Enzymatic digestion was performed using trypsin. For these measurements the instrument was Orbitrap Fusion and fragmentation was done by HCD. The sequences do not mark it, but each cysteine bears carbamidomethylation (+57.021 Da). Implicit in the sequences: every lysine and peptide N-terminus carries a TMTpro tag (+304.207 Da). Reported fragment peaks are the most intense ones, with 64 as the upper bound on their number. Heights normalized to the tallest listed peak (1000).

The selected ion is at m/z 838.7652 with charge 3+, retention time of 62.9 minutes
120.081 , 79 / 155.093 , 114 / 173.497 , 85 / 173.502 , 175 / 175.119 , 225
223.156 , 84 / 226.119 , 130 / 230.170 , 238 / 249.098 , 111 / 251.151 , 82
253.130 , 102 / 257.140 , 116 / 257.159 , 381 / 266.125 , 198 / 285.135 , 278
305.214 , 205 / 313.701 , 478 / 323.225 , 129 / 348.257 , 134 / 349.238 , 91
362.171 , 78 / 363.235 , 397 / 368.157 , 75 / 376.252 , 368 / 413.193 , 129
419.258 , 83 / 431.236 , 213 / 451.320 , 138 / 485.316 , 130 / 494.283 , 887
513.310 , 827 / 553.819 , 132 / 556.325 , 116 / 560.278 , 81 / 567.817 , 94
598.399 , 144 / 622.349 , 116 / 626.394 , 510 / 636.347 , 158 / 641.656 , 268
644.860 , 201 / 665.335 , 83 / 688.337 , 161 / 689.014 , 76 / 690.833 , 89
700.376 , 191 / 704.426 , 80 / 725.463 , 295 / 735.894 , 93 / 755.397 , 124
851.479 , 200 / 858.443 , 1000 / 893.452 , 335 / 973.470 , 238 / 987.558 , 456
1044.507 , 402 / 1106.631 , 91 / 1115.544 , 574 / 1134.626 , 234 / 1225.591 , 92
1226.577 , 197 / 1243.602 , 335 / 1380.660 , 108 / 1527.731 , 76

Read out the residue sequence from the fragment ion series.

Precursor: m/z 838.7652; charge: 3+; neutral mass: 2513.274 Da.

y series read C-terminus first; origin at water plus a proton (19.018):
y1 175.119: +156.101 = R
y3 431.236: +256.117 = maybe Q + Q
y4 560.278: +129.042 = E
y5 688.337: +128.059 = Q
y7 858.443: +170.106 = maybe A + V, or G + L/I; order not shown
y8 973.470: +115.027 = D
y9 1044.507: +71.037 = A
y10 1115.544: +71.037 = A
y11 1243.602: +128.058 = Q
y12 1380.660: +137.058 = H
y13 1527.731: +147.071 = F
Going from the last y ion to the whole peptide (MH+): 986.55 = an unread stretch

Start at 1.007 (a proton) and follow the b series from the N-terminus:
b1 376.252: +375.245 = A with the terminal +304.21
b2 513.310: +137.058 = H
b3 626.394: +113.084 = L/I
b4 725.463: +99.069 = V
b6 987.558: +262.095 = maybe D + F, or M + M; order not shown
b7 1134.626: +147.068 = F

Partial sequence: AHLV(262.095 Da)FHQAAD(170.106 Da)QE(256.117 Da)R. Mass does not tell L from I, so L stands for either.

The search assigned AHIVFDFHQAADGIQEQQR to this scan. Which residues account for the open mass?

- FD: calculated 262.095, observed 262.095
- GI: calculated 170.106, observed 170.106
- QQ: calculated 256.117, observed 256.117
Its calculated mass is 2513.274 Da, and the precursor gives 2513.274.

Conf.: 99%
Explained peaks: [(120.081, "imm. F"), (175.119, "y1"), (223.156, "internal-HI-CO"), (251.151, "internal-HI"), (257.140, "internal-FH-CO"), (257.159, "b2++"), (266.125, "internal-HQ"), (285.135, "internal-FH"), (305.214, "tag ion"), (313.701, "b3++"), (348.257, "a1"), (362.171, "internal-VFD"), (363.235, "b4++"), (376.252, "b1"), (413.193, "internal-FHQ"), (431.236, "y3"), (485.316, "a2"), (494.283, "b6++"), (513.310, "b2"), (560.278, "y4"), (567.817, "b7++"), (598.399, "a3"), (626.394, "b3"), (636.347, "b8++"), (688.337, "y5"), (690.833, "y12++"), (700.376, "b9++"), (725.463, "b4"), (735.894, "b10++"), (858.443, "y7"), (973.470, "y8"), (987.558, "b6"), (1044.507, "y9"), (1106.631, "a7"), (1115.544, "y10"), (1134.626, "b7"), (1225.591, "y11-H2O"), (1226.577, "y11-NH3"), (1243.602, "y11"), (1380.660, "y12"), (1527.731, "y13")]